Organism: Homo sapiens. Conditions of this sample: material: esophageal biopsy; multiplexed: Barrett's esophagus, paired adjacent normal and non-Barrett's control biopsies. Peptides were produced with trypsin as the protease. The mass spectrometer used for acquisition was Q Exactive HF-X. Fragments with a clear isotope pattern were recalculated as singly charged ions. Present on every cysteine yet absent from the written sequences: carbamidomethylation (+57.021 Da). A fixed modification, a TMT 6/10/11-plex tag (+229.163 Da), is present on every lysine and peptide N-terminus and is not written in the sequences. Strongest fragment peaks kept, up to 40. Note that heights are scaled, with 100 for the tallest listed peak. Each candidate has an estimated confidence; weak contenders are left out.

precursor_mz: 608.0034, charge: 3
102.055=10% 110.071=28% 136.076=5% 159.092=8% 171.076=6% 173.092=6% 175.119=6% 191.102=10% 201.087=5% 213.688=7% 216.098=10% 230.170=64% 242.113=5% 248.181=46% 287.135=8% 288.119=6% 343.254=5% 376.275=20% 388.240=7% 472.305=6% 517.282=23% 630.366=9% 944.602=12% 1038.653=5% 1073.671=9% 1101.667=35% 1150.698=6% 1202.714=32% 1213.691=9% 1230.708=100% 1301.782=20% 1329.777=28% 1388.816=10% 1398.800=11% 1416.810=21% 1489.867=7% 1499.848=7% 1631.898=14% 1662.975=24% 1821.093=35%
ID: SAELNKEVSTNTA
Probability correct: 0.99
Elemental formula: C71[13C]8H134N18[15N]2O28 | Cleavages seen: 8 of 12 | Protein: Keratin, type I cytoskeletal 13 (KRT13, P13646)
Fragment assignments: 191.102 is y2, 388.240 is b2, 517.282 is b3, 630.366 is b4, 1101.667 is b6, 1230.708 is b7, 1329.777 is b8, 1416.810 is b9, 1631.898 is b11, 173.092 is y2-H2O, 287.135 is y3-H2O, 288.119 is y3-NH3, 1213.691 is b7-NH3, 1398.800 is b9-H2O, 1499.848 is b10-H2O, 1073.671 is a6, 1202.714 is a7, 1301.782 is a8, 1388.816 is a9, 201.087 is internal AE, 216.098 is internal TN, 472.305 is internal NK, 102.055 is immonium E, 230.170 is cleaved tag